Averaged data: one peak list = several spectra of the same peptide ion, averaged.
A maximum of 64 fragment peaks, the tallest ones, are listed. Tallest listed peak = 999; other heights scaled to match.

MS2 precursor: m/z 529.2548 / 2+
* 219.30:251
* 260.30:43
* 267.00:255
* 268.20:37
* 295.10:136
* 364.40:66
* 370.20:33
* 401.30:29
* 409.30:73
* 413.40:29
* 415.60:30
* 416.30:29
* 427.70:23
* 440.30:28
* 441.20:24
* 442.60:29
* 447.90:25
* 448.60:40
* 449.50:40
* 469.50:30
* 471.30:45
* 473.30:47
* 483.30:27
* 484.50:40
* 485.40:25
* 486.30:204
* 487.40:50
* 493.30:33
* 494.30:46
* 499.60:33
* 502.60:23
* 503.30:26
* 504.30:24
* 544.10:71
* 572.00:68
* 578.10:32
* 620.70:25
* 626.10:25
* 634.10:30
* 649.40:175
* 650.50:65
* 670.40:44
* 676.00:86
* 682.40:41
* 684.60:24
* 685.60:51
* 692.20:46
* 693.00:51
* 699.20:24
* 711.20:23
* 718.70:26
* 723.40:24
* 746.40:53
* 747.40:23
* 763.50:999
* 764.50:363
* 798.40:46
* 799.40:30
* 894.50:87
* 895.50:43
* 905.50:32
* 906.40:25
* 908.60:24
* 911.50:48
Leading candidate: YMNYPELK
Chance of being right: 0.99
Chemical formula: C49H72N10O14S | Theoretical neutral mass: 1056.4950 Da | Matched intensity: 53% | Cleavages seen: 6 of 7 | Species: Schizosaccharomyces pombe | Residues the ladder does not order: P5-E6
Fragment matches:
260.30,y2
486.30,y4
649.40,y5
763.50,y6
894.50,y7
295.10,b2
409.30,b3
798.40,b6
911.50,b7
746.40,y6-NH3
487.40,y4 isotope
650.50,y5 isotope
747.40,y6-NH3 isotope
764.50,y6 isotope
799.40,b6 isotope
895.50,y7 isotope

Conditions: The sample was obtained from Schizosaccharomyces pombe. Precursors were fragmented using CID. Expect fragment mass errors of up to 0.5 m/z.